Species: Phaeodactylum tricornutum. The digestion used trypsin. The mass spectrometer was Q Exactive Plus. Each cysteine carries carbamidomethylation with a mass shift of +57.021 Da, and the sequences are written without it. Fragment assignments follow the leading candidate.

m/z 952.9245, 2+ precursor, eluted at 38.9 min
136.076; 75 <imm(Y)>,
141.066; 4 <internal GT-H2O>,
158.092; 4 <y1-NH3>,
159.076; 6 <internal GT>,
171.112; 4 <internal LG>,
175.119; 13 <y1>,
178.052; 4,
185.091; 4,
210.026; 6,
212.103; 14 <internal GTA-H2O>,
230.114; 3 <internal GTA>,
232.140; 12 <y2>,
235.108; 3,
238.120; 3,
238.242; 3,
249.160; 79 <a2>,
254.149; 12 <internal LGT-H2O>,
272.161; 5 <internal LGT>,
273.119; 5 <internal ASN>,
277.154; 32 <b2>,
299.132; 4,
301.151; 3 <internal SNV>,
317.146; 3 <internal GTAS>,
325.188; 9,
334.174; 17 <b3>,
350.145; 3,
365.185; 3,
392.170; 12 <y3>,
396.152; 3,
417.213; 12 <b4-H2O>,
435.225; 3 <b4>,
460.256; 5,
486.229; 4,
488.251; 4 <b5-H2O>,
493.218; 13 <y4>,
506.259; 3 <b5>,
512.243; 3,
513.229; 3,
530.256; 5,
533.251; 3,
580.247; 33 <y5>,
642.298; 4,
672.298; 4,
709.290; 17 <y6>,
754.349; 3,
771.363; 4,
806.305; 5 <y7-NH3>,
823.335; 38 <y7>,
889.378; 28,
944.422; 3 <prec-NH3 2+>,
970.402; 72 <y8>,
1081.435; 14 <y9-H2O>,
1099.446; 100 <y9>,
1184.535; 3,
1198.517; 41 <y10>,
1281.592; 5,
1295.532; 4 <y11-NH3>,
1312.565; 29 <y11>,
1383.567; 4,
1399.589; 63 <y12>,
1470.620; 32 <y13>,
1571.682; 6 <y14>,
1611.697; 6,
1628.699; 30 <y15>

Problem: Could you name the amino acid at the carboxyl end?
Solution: R (arginine).

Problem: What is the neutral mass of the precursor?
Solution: First m/z − 1.00728, then × 2: 1903.834 Da.

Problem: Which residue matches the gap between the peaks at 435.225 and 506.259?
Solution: The distance between the peaks is 71.034, which fits the residue mass of alanine (A), 71.037.

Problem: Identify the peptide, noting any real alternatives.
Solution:
1) YLGTASNVEFNESTCGR (99%)

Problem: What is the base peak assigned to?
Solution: Ion: y9. m/z: 1099.446. Corresponds to the last 9 residues (EFNESTCGR), charge 1+.

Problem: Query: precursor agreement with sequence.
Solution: A theoretical m/z of 952.9258 puts the error at -1.4 ppm.